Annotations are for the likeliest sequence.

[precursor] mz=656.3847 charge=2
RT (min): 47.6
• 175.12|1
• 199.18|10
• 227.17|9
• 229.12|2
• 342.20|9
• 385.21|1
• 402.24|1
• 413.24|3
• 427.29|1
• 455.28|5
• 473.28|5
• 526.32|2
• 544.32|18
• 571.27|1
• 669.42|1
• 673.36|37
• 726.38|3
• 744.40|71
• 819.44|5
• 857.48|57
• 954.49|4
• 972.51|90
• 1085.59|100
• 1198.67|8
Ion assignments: 175.12 y1, 402.24 y3, 473.28 y4, 544.32 y5, 673.36 y6, 744.40 y7, 857.48 y8, 972.51 y9, 1085.59 y10, 1198.67 y11, 227.17 b2, 455.28 b4, 385.21 y3-NH3, 726.38 y7-H2O, 954.49 y9-H2O, 199.18 a2, 427.29 a4, 229.12 internal LD, 342.20 internal LLD, 413.24 internal LDLA
Putative IDs:
1. LLLDLAEAANLR (confidence 0.99)
Molecular formula: C58H102N16O18
Theoretical neutral mass: 1310.7558 Da
Precursor error: -0.7 ppm
Intensity explained: 98%
Cleavages seen: 10 of 11

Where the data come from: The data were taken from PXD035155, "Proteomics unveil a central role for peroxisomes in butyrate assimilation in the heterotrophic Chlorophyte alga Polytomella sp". Sample from Polytomella sp. SAG 198.80. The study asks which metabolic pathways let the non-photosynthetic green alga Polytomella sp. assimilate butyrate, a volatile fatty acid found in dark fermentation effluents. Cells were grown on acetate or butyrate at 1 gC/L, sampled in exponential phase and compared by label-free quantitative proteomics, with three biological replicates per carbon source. Sample conditions: strain: SAG 198.80; material: cells; medium: HBP medium with butyrate (1 gC/L); time: exponential growth phase. Protease used: trypsin. Run on Q Exactive HF.